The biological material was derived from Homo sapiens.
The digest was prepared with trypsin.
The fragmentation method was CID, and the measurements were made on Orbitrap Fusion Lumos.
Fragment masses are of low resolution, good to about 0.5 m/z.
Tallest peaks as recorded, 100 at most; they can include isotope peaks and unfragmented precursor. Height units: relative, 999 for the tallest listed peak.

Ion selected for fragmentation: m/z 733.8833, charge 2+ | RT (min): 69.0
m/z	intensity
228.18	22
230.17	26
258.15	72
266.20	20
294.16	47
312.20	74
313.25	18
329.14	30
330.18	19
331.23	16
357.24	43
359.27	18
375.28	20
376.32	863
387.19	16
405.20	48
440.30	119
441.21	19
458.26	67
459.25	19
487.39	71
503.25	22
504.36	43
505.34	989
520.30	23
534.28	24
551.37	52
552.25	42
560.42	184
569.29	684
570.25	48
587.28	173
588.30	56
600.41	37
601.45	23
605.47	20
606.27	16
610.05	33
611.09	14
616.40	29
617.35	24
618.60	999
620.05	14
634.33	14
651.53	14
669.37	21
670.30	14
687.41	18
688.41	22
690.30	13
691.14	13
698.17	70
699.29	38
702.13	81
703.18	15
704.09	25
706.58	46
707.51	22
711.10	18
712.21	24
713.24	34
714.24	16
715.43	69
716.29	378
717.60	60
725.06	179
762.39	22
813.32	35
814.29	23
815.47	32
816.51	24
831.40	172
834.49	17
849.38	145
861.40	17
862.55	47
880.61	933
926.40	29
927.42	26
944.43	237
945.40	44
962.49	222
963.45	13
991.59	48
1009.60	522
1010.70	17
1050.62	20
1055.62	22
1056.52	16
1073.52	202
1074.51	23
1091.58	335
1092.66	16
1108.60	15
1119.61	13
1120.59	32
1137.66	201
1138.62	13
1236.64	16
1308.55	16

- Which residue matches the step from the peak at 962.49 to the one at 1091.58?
  Gap: 129.09 | Match: glutamate (E) | Residue mass: 129.04

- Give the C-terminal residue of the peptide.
  K = lysine.

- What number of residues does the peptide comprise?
  Number of residues: 10.

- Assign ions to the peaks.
  - 376.32: y1 +K[+229.1629]
- 505.34: y2 +E
- 880.61: y5 +FDL
- 1009.60: y6 +E
- 1137.66: y7 +Q
- 669.37: y9^2+ +TV
- 458.26: b4
- 587.28: b5 +E
- 849.38: b7 +FD
- 962.49: b8 +L
- 1091.58: b9 +E
- 487.39: y2-H2O
- 600.41: y3-H2O
- 715.43: y4-H2O
- 862.55: y5-H2O
- 991.59: y6-H2O
- 1120.59: y7-NH3
- 560.42: y7-H2O^2+
- 312.20: b3-H2O
- 440.30: b4-H2O
- 716.29: b6-H2O
- 831.40: b7-H2O
- 944.43: b8-H2O
- 1073.52: b9-H2O
- 569.29: b5-H2O or y7^2+
- 618.60: y3 or y8^2+
- 725.06: precursor-H2O^2+
- 459.25: b4 iso1
- 588.30: b5 iso1
- 963.45: b8 iso1
- 1010.70: y6 iso1
- 1092.66: b9 iso1
- 1138.62: y7 iso1

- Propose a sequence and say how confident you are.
  ETVQEFDLEK[+229.1629] (prob. 0.99)

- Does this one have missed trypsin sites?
  Missed cleavages: none.

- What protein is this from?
  E3 ubiquitin-protein ligase RNF213 (RNF213, Q63HN8), residues 4946 to 4955.